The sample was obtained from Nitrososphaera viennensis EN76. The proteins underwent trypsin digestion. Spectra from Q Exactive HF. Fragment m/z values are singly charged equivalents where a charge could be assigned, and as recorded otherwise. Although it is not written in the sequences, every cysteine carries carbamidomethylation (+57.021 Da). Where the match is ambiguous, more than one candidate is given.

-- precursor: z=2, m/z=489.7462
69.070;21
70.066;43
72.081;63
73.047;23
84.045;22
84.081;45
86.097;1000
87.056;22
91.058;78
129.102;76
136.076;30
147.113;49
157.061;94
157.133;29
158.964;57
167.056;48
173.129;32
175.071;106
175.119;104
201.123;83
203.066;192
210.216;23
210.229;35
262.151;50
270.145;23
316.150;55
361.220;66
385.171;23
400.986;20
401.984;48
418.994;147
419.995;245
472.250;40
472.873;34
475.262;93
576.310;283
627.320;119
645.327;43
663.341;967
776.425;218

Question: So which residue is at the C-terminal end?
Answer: The residue is arginine (R).

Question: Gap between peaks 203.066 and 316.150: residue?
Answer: Here the gap is 113.084, a match for leucine or isoleucine (L/I) with its residue mass of 113.084.

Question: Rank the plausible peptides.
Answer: SDISTNVSR
Reliability: 99%

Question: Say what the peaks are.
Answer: 72.081 -> imm(V); 86.097 -> imm(L/I); 87.056 -> imm(N); 173.129 -> int. IS-CO; 175.071 -> a2; 175.119 -> y1; 201.123 -> int. IS; 203.066 -> b2; 262.151 -> y2; 316.150 -> b3; 361.220 -> y3; 385.171 -> b4-H2O; 475.262 -> y4; 576.310 -> y5; 645.327 -> y6-H2O; 663.341 -> y6; 776.425 -> y7

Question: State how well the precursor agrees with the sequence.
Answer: The calculated value is m/z 489.7462, and the resulting error is +0.1 ppm.

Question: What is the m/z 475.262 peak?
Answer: What appears at m/z 475.262 is y4, namely the last 4 residues (NVSR), charge 1+.

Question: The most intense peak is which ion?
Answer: At m/z 86.097: imm(L/I), corresponding to the immonium ion of leucine or isoleucine.

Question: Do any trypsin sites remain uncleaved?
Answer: Missed cleavages: none.